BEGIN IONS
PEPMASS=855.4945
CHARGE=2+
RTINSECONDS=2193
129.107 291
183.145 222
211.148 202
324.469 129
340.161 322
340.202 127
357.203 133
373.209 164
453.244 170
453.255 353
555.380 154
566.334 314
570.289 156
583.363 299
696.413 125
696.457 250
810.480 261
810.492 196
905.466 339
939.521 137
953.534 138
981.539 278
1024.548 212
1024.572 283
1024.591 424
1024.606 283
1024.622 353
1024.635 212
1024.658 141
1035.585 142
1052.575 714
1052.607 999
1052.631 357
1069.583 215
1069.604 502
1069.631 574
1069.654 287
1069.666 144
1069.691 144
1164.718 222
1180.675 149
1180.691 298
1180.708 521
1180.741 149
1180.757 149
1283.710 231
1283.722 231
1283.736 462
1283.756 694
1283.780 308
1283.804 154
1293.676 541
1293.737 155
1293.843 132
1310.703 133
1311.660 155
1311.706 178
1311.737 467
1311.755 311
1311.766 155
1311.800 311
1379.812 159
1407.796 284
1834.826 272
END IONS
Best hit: (ac)-ASRLLLNNGAKMPILG, probability 0.90
Elemental formula: C75H132N22O21S
Error: +5.0 ppm
Explained intensity: 22%
Bonds covered: 7 of 15
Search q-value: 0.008
Protein: Aldo-keto reductase family 1 member B1 (AKR1B1, P15121)
Protein's organism: Homo sapiens
Neutral mass: 1708.974 Da
Assignments: b10 1052.58, a10 1024.59, b3-NH3 340.16, b5-NH3 566.33, b5 583.36, b9 981.54, b7 810.48, b6 696.46, a12 1283.72, b12 1311.71, b4-NH3 453.24, b12-H2O 1293.74, b11 1180.68, b10-NH3 1035.59

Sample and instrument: Species of origin: Homo sapiens. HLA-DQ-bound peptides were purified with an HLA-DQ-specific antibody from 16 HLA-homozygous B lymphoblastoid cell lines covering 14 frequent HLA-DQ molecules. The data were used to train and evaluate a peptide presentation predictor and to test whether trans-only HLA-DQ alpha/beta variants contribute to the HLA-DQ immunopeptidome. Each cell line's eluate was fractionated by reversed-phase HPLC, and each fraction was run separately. Recorded for this sample: run type: fraction series; strain: IHW09063; material: HLA-homozygous B lymphoblastoid cells; medium: RPMI with 15% fetal bovine serum and sodium pyruvate; extract: HLA-DQ-bound peptides (SPVL3 antibody affinity eluate); fraction: RP-HPLC fraction 24. The experiment did not involve protease digestion of the sample. The instrument in this experiment was TripleTOF 5600.